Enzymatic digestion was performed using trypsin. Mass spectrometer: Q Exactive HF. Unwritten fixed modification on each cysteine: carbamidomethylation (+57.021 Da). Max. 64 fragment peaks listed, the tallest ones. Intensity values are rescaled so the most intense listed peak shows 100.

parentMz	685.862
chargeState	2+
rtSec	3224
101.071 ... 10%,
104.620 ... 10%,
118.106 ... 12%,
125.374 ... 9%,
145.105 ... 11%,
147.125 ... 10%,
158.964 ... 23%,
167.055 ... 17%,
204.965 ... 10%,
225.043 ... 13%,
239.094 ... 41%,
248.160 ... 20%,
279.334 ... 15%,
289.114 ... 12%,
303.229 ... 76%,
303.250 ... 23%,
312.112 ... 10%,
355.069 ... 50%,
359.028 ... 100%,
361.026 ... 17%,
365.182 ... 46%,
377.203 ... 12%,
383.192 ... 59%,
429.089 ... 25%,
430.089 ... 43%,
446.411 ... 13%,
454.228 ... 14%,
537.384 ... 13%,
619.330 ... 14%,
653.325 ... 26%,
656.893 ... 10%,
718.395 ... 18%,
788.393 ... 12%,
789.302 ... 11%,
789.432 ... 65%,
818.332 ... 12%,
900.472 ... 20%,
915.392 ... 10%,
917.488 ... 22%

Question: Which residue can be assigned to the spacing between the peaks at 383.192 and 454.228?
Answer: The difference is 71.036, which corresponds to alanine (A), residue mass 71.037.

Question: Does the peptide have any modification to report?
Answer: Yes. Reportable: cyclisation to pyroglutamate on the N-terminus.

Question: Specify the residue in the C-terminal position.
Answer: Lysine (K)

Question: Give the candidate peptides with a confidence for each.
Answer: {"[Gln->pyro-Glu]-QLTGAQAVELETK": "99%"}

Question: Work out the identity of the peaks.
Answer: 248.160 is y2 | 377.203 is y3 | 619.330 is y5 | 718.395 is y6 | 789.432 is y7 | 917.488 is y8 | 383.192 is b4 | 454.228 is b5 | 653.325 is b7 | 900.472 is y8-NH3 | 365.182 is b4-H2O | 101.071 is Imm-Q